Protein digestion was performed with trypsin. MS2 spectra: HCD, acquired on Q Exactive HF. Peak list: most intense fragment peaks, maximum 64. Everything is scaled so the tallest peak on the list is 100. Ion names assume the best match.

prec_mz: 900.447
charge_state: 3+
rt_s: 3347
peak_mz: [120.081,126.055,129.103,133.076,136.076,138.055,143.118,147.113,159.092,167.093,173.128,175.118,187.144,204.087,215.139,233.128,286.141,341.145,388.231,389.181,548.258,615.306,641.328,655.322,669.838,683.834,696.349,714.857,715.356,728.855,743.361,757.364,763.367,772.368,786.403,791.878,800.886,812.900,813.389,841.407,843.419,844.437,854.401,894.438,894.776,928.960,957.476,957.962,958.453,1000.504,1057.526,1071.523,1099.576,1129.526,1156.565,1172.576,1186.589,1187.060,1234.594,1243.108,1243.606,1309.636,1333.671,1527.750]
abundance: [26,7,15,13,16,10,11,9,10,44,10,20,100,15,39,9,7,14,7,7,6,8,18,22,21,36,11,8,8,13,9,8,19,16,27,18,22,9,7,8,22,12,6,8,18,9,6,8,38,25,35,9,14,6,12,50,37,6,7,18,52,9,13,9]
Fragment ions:
- 187.144: a2
- 1243.606: y10
- 1172.576: b10
- 215.139: b2
- 958.453: y7
- 1057.526: y8
- 120.081: imm(F)
- 843.419: y6
- 655.322: b11^2
- 175.118: y1
- 763.367: b13-18^2
- 1243.108: y20^2
- 894.776: prec-17^3
- 772.368: b13^2
- 728.855: b12^2
- 1156.565: y9
- 696.349: y5
- 928.960: b16^2
- 1071.523: y17^2
- 1527.750: y12
- 812.900: b14-18^2
- 1309.636: b11
- 894.438: prec-18^3
- 388.231: y3
- 1234.594: y20-17^2
- 813.389: b14-17^2
Top candidate: TILDDLRTEDHFSVVDFNH(+57.02)NVR [0.70]; or none of these [0.30]
Neutral mass: 2698.319 Da